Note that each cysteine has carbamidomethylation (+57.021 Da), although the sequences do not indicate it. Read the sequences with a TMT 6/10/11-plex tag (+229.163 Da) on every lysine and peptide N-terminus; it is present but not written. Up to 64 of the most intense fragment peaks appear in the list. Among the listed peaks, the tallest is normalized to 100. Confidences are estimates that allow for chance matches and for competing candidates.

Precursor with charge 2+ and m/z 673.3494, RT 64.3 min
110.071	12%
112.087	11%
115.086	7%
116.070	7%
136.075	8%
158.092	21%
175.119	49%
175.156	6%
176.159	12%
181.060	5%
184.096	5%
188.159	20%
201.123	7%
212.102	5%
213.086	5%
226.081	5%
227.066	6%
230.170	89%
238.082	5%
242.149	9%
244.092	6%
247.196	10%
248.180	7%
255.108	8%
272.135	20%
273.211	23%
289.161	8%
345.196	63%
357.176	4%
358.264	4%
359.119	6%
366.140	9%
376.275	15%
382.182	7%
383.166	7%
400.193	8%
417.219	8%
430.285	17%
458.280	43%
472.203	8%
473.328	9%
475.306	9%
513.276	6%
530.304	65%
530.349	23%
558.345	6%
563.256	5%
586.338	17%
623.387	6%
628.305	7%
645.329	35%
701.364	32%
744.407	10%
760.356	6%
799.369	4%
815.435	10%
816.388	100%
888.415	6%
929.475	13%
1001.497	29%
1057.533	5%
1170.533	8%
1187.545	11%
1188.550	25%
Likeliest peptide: DLQDDIQNR
Match probability: 99%
Alternative assignments: nothing close
Calculated monoisotopic mass: 1344.6836 Da
Precursor error: +0.4 ppm
Intensity explained: 68%
Bond coverage: 8 of 8
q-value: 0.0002
From protein: Microtubule-actin cross-linking factor 1, isoforms 1/2/3/4/5 (MACF1, Q9UPN3)
Position in protein: 3661-3669
Organism: Homo sapiens
Order not fixed by the main ion series: none
Marked peaks: y1 175.119, y2 289.161, y3 417.219, y4 530.304, y5 645.329, y6 760.356, y7 888.415, y8 1001.497, b1 345.196, b2 458.280, b3 586.338, b4 701.364, b5 816.388, b6 929.475, b7 1057.533, y1-NH3 158.092, y2-NH3 272.135, y3-NH3 400.193, y4-NH3 513.276, y5-NH3 628.305, b5-NH3 799.369, a2 430.285, a3 558.345, internal-LQ 242.149, internal-QD 244.092, internal-LQD 357.176, internal-QDD 359.119, internal-LQDD 472.203, immonium R-NH3 112.087, cleaved tag 230.170

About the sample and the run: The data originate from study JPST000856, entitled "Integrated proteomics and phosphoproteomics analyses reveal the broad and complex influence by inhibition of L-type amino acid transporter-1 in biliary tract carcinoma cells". Biological source: Homo sapiens. Experimental condition: strain: KKU-213; material: biliary tract cancer cells; extract: whole proteome. Peptides were produced with trypsin as the protease. The peptides were measured on Q Exactive.